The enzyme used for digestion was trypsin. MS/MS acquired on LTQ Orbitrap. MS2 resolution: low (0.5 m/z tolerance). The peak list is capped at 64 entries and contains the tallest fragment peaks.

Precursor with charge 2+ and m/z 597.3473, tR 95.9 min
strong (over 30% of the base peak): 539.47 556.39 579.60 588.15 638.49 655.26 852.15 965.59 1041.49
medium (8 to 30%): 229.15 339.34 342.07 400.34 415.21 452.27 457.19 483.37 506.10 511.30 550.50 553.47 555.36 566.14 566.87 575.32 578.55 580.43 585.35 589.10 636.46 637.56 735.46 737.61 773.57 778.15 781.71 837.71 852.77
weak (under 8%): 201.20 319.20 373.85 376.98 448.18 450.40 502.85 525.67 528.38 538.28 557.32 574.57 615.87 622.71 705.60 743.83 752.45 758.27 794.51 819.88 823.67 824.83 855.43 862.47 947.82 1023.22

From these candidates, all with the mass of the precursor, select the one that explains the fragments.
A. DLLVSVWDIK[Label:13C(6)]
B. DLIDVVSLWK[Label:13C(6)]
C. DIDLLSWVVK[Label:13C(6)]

Choice B (DLIDVVSLWK[Label:13C(6)]). Matched b and y ion counts: 10 for A, 15 for B and 7 for C.

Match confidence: 0.99
Peak annotations:
a2: 201.20
b2: 229.15
y2: 339.34
b3: 342.07
y3: 452.27
b4: 457.19
y8²⁺: 483.37
a5: 528.38
b5-H2O: 538.28
y4: 539.47
b5: 556.39
b5 isotope: 557.32
p-H2O²⁺: 588.15
y5: 638.49
b6: 655.26
y6: 737.61
b8: 855.43
y8: 965.59
b9: 1041.49